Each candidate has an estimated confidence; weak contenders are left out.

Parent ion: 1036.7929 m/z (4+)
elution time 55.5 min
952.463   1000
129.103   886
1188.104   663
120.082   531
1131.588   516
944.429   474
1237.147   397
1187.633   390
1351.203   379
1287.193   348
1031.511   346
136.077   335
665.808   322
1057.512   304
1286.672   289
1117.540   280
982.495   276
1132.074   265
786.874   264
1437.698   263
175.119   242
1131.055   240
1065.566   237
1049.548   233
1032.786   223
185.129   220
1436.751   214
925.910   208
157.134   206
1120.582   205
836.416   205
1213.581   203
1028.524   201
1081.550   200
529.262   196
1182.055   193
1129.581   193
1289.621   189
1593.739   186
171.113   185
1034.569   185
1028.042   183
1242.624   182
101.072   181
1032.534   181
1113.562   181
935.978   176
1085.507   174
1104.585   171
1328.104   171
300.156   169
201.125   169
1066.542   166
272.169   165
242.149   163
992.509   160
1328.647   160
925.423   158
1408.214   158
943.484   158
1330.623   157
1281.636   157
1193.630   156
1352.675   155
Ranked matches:
#1 M(ox)AHAFAEGLLSEGIEVVIYNLHSDERSEIVKDILDSK	90%
Chemical formula: C182H291N47O61S
Calculated monoisotopic mass: 4143.0834 Da
Error: +14.2 ppm
Bond coverage: 11 of 36
Neutral mass: 4143.142 Da
Order taken from the database: M1-L9, S11-G13, H22-K37
Labelled peaks:
952.463   1000 <none>
129.103   886 <y1-18>
1188.104   663 <none>
120.082   531 <F immonium>
1131.588   516 <none>
944.429   474 <b9>
1237.147   397 <y21^2>
1187.633   390 <y20^2>
1351.203   379 <y23^2>
1287.193   348 <none>
1031.511   346 <none>
136.077   335 <Y immonium>
665.808   322 <b13^2>
1057.512   304 <b10>
1286.672   289 <y22^2>
1117.540   280 <none>
982.495   276 <none>
1132.074   265 <none>
786.874   264 <b15^2>
1437.698   263 <none>
175.119   242 <none>
1131.055   240 <y19^2>
1065.566   237 <none>
1049.548   233 <y18^2>
1032.786   223 <p-17^4 iso1>
185.129   220 <none>
1436.751   214 <none>
925.910   208 <none>
157.134   206 <none>
1120.582   205 <none>
836.416   205 <b16^2>
1213.581   203 <none>
1028.524   201 <none>
1081.550   200 <none>
529.262   196 <b10^2>
1182.055   193 <none>
1129.581   193 <none>
1289.621   189 <none>
1593.739   186 <none>
171.113   185 <none>
1034.569   185 <none>
1028.042   183 <none>
1242.624   182 <none>
101.072   181 <none>
1032.534   181 <p-17^4>
1113.562   181 <none>
935.978   176 <y16^2>
1085.507   174 <none>
1104.585   171 <none>
1328.104   171 <none>
300.156   169 <int EGL>
201.125   169 <none>
1066.542   166 <none>
272.169   165 <none>
242.149   163 <none>
992.509   160 <y17^2>
1328.647   160 <none>
925.423   158 <none>
1408.214   158 <none>
943.484   158 <none>
1330.623   157 <b13>
1281.636   157 <none>
1193.630   156 <none>
1352.675   155 <none>

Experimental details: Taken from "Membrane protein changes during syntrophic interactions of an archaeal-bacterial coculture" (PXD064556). The study covers Nitratidesulfovibrio vulgaris str. Hildenborough and Methanococcus maripaludis S2. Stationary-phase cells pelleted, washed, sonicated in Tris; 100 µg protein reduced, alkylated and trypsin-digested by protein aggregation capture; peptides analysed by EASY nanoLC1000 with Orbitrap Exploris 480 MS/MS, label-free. Sample conditions: material: whole cells; medium: CCMA medium, anaerobic, 37 °C; time: stationary phase. Cleavage enzyme: trypsin. For these measurements the instrument was Orbitrap Exploris 480 and fragmentation was done by HCD.